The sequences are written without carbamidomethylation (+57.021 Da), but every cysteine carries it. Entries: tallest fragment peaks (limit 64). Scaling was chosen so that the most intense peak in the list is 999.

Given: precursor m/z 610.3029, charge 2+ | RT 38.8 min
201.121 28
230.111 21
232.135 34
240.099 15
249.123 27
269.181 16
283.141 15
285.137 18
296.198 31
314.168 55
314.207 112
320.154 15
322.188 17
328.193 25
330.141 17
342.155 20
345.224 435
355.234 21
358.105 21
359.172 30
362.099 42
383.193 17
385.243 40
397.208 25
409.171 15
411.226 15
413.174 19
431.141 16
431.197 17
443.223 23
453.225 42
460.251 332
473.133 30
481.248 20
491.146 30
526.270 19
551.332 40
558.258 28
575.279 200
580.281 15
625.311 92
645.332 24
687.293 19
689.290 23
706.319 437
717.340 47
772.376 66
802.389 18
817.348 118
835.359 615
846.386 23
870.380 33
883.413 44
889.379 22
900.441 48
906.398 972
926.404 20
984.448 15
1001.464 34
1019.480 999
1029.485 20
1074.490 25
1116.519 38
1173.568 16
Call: TVLAEMDDLGR
ID confidence: 0.99
Next best: none in contention
Mods: none | Precursor mass error: -0.2 ppm | Share of listed intensity explained: 80% | Order not shown by the fragments: T1-V2, L9-R11
Ion assignments:
201.121 28 b(2)
230.111 21 none
232.135 34 none
240.099 15 none
249.123 27 none
269.181 16 none
283.141 15 none
285.137 18 none
296.198 31 b(3)-H2O
314.168 55 int(LAE)
314.207 112 b(3)
320.154 15 none
322.188 17 none
328.193 25 none
330.141 17 none
342.155 20 none
345.224 435 y(3)
355.234 21 none
358.105 21 none
359.172 30 none
362.099 42 int(MDD)
383.193 17 none
385.243 40 b(4)
397.208 25 none
409.171 15 none
411.226 15 none
413.174 19 none
431.141 16 none
431.197 17 none
443.223 23 y(4)-NH3
453.225 42 none
460.251 332 y(4)
473.133 30 none
481.248 20 none
491.146 30 int(EMDD)
526.270 19 none
551.332 40 none
558.258 28 none
575.279 200 y(5)
580.281 15 none
625.311 92 none
645.332 24 b(6)
687.293 19 none
689.290 23 y(6)-NH3
706.319 437 y(6)
717.340 47 none
772.376 66 none
802.389 18 none
817.348 118 y(7)-H2O
835.359 615 y(7)
846.386 23 none
870.380 33 none
883.413 44 none
889.379 22 y(8)-NH3
900.441 48 none
906.398 972 y(8)
926.404 20 none
984.448 15 none
1001.464 34 y(9)-H2O
1019.480 999 y(9)
1029.485 20 none
1074.490 25 none
1116.519 38 none
1173.568 16 none

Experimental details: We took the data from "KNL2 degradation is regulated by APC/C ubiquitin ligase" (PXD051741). This sample is of Arabidopsis thaliana origin. Recorded for this sample: extract: IgG bead affinity purification, in-gel tryptic digest. Enzymatic digestion was performed using trypsin. Measurements were performed with maXis as the instrument.